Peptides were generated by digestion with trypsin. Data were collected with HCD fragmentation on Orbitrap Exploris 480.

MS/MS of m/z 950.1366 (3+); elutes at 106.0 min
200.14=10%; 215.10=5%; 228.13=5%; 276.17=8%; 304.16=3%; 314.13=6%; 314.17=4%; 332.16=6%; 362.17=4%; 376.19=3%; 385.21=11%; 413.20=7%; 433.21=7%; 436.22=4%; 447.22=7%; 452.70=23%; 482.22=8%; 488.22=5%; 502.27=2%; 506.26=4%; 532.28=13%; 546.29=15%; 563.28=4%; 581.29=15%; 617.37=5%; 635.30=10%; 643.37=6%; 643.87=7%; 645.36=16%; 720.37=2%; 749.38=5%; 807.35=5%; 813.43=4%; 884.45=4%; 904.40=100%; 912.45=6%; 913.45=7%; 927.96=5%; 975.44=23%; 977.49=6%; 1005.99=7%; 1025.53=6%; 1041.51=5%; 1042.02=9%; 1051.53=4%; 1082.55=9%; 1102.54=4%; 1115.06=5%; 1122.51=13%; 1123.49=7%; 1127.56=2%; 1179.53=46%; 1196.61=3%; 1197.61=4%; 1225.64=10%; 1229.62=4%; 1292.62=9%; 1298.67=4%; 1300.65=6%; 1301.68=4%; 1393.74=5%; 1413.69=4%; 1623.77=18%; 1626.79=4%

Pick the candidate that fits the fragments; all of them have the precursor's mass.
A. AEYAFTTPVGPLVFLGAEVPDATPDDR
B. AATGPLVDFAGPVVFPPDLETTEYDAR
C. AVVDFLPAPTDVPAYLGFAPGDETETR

C; AVVDFLPAPTDVPAYLGFAPGDETETR.

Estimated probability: 99%
Matched peaks: [(276.17, "y2"), (506.26, "y4"), (635.30, "y5"), (807.35, "y7"), (904.40, "y8"), (452.70, "y8++"), (975.44, "y9"), (488.22, "y9++"), (1122.51, "y10"), (1179.53, "y11"), (1292.62, "y12"), (1623.77, "y15"), (1102.54, "y21++"), (385.21, "b4"), (532.28, "b5"), (645.36, "b6"), (1225.64, "b12"), (1393.74, "b14"), (617.37, "a6"), (215.10, "int. VD"), (314.13, "int. PTD"), (314.17, "int. VVD"), (332.16, "int. PAY"), (362.17, "int. VDF"), (376.19, "int. DFL"), (413.20, "int. PTDV"), (482.22, "int. PAPTD"), (502.27, "int. PAYLG"), (581.29, "int. PAPTDV")]